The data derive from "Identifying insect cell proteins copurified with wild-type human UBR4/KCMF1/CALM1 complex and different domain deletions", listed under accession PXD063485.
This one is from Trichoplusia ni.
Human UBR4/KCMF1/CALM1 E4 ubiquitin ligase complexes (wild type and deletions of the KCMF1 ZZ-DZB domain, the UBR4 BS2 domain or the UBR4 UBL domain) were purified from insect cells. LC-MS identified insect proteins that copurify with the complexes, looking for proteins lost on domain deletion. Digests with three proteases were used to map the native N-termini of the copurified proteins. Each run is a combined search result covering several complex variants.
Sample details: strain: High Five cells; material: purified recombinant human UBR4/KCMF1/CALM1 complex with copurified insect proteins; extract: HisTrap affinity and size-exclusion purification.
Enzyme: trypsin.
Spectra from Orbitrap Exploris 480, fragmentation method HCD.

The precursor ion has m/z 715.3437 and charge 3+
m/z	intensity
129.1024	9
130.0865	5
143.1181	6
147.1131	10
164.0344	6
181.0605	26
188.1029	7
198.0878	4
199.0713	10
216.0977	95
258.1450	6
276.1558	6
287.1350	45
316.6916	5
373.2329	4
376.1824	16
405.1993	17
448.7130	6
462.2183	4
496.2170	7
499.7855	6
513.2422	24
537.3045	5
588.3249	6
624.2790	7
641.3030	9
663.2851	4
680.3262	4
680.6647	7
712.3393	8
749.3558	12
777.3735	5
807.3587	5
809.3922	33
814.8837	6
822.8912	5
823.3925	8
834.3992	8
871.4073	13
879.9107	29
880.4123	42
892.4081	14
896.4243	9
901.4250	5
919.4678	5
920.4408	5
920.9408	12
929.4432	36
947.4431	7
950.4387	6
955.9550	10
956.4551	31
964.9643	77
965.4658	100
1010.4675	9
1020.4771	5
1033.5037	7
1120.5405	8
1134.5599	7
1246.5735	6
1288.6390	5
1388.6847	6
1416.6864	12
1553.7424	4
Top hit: SQAVNFRTTENSPAQHNDK
Confidence in the match: 99%
Elemental formula: C88H138N30O33 | Share of listed intensity explained: 78% | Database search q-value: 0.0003 | Protein's organism: Trichoplusia ni | Precursor neutral mass: 2143.009 Da | Cleavage: one end was not made by the enzyme | Order not fixed by the main ion series: S1-Q2, R7-E10, N17-D18
Peak identities: {"129.1024": "y1-H2O", "130.0865": "y1-NH3", "147.1131": "y1", "188.1029": "a2", "198.0878": "b2-H2O", "199.0713": "b2-NH3", "216.0977": "b2", "287.1350": "b3", "376.1824": "y3", "405.1993": "y7++", "448.7130": "y8++", "496.2170": "y4-NH3", "513.2422": "y4", "624.2790": "y5-NH3", "641.3030": "y5", "663.2851": "internal PAQHND", "712.3393": "y6", "749.3558": "y13++", "809.3922": "y7", "822.8912": "y14++", "823.3925": "y14++ 13C", "871.4073": "y15-NH3++", "879.9107": "y15++", "880.4123": "y15++ 13C", "896.4243": "y8", "920.4408": "y16-H2O++", "920.9408": "y16-NH3++", "929.4432": "y16++", "955.9550": "y17-H2O++", "956.4551": "y17-NH3++", "964.9643": "y17++", "965.4658": "y17++ 13C", "1010.4675": "y9", "1020.4771": "y18-NH3++", "1134.5599": "b10"}